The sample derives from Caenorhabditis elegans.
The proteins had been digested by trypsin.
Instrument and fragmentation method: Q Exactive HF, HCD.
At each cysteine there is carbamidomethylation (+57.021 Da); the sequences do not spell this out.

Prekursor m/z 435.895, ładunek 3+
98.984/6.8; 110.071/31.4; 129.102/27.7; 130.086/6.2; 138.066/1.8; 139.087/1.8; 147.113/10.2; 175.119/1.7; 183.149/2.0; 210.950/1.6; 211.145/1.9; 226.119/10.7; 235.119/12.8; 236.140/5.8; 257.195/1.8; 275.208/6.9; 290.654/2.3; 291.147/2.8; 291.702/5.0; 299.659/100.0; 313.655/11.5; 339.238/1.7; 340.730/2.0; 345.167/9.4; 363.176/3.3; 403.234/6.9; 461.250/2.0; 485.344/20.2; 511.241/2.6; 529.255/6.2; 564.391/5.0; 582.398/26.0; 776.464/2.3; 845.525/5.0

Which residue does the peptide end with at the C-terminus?
The residue is lysine (K).

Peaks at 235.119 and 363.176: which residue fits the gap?
Gap: 128.057 | Match: glutamine (Q) | Residue mass: 128.059

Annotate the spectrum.
147.113: y1; 275.208: y2; 485.344: y4; 582.398: y5; 291.702: y5^2; 235.119: b2; 363.176: b3; 129.102: y1-18; 130.086: y1-17; 257.195: y2-18; 845.525: y8-98; 345.167: b3-18; 529.255: b5-98; 313.655: b6-98^2; 403.234: parent-98^3; 183.149: internal-PI-28; 211.145: internal-PI; 226.119: internal-PQ; 339.238: internal-PIK; 110.071: H immonium

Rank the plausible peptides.
HPQPS[Phospho]PPPIKK, confident

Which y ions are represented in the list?
y1, y2, y4 and y5.

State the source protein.
InTestinal NeureXin-like (itx-1, O45000), residues 1506 to 1516.

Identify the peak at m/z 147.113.
Peak at m/z 147.113, assigned y1: the last residue (K), charge 1+.